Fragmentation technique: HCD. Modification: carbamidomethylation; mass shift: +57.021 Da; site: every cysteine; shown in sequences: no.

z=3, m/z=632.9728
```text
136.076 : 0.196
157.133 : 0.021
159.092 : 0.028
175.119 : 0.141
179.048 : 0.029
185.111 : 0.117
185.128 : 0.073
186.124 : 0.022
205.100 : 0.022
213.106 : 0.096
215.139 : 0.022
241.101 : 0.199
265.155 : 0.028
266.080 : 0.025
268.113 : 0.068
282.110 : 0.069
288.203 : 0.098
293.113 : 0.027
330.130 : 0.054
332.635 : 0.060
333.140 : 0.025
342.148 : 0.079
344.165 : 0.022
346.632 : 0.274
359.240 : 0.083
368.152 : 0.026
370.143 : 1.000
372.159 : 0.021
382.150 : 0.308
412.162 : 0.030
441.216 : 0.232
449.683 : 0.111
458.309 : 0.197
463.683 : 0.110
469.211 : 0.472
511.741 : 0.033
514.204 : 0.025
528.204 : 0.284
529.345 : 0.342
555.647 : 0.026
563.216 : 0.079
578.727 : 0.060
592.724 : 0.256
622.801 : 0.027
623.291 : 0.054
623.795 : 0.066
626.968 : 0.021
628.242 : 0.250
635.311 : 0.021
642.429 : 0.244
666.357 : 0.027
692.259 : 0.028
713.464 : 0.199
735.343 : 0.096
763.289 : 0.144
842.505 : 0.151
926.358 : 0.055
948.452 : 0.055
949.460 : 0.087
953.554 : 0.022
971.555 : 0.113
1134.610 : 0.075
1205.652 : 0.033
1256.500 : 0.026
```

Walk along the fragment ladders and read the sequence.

Precursor at m/z 632.9728 and 3+, hence neutral mass 1895.897 Da.

y-ion ladder, read starting at the C-terminus, from H2O plus a proton (19.018):
y1 175.119: +156.101 = R
y3 359.240: +184.121 = a gap, perhaps A + L/I
y4 458.309: +99.069 = V
y5 529.345: +71.036 = A
y6 642.429: +113.084 = L/I
y7 713.464: +71.035 = A
y8 842.505: +129.041 = E
y9 971.555: +129.050 = E
y10 1134.610: +163.055 = Y
y11 1205.652: +71.042 = A
Whole peptide (MH+) minus the last y ion: 691.25 = a gap, not read here

b series, read from the N-terminus, starting from a proton (1.007):
b(n) 563.216: +562.209 = a gap, not read here
b(n) 692.259: +129.043 = E
b(n) 763.289: +71.030 = A
b(n) 926.358: +163.069 = Y

So far the sequence reads [gap 562.209]EAYEEALAV[gap 184.121]R, with masses in place of the unread parts. Leu and Ile weigh the same, so both are written L.

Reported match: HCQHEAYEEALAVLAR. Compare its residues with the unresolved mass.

- HC(cam)QH: calculated 562.207, observed 562.209
- LA: calculated 184.121, observed 184.121
Its calculated mass is 1895.895 Da, and the precursor gives 1895.897.

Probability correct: 0.99
Matched peaks:
136.076 → Y immonium
157.133 → internal-AL-28
175.119 → y1
185.128 → internal-AL
282.110 → b4(2+)
293.113 → internal-YE
330.130 → internal-EEA
346.632 → b5(2+)
359.240 → y3
382.150 → b6(2+)
458.309 → y4
463.683 → b7(2+)
528.204 → b8(2+)
529.345 → y5
563.216 → b4
592.724 → b9(2+)
626.968 → precursor-18(3+)
628.242 → b10(2+)
642.429 → y6
692.259 → b5
713.464 → y7
763.289 → b6
842.505 → y8
926.358 → b7
953.554 → y9-18
971.555 → y9
1134.610 → y10
1205.652 → y11